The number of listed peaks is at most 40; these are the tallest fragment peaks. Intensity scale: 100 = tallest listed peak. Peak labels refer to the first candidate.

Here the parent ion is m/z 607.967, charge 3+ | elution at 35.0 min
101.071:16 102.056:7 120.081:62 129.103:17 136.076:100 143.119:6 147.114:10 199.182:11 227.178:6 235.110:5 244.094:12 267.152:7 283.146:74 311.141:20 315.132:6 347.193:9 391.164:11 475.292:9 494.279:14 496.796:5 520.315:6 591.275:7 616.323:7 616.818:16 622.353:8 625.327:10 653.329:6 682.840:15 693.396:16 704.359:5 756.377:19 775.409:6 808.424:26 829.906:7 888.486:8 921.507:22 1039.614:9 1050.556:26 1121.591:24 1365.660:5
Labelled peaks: 147.114 (y1); 347.193 (y3); 475.292 (y4); 622.353 (y5); 693.396 (y6); 808.424 (y7); 921.507 (y8); 1050.556 (y9); 1121.591 (y10); 625.327 (y11²⁺); 682.840 (y12²⁺); 756.377 (y13²⁺); 829.906 (y14²⁺); 311.141 (b2); 129.103 (y1-H2O); 616.323 (y11-H2O²⁺); 616.818 (y11-NH3²⁺); 283.146 (a2); 244.094 (internal-DQ); 315.132 (internal-DQA); 391.164 (internal-FDQ); 101.071 (imm. Q); 102.056 (imm. E); 120.081 (imm. F); 136.076 (imm. Y)
First choice: YFFDQAELDAFKAEK [confident]
PTMs: none
Molecular formula: C86H120N18O26
Share of listed intensity explained: 84%
Bonds covered: 13 of 14
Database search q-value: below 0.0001
Precursor neutral mass: 1820.879 Da
Stretches of unproven order: A13-E14

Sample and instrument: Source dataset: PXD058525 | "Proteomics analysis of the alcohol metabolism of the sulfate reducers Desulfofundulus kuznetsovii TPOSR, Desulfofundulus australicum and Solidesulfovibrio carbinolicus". Conditions of this sample: material: cells; genotype: wild type; treatment: electron donor: methanol; dose: 20 mM; medium: sulfate basal medium with cobalt and vitamin B12; time: mid-exponential phase. The proteins had been digested by trypsin. MS instrument: Orbitrap Exploris 480 | fragmentation: HCD.